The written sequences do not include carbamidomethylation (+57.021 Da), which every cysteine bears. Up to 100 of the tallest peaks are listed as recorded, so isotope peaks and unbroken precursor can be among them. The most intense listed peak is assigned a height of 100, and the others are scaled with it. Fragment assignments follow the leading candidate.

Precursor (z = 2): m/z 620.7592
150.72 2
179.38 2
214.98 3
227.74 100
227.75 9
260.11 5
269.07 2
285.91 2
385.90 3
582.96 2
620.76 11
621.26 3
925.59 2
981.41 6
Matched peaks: 981.41 (y10), 260.11 (b2), 620.76 (precursor^2), 621.26 (precursor^2+i)
ID: MQDGSADSSQSK, 0.60

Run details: Proteolytic enzyme: trypsin. How were the ions fragmented? By HCD.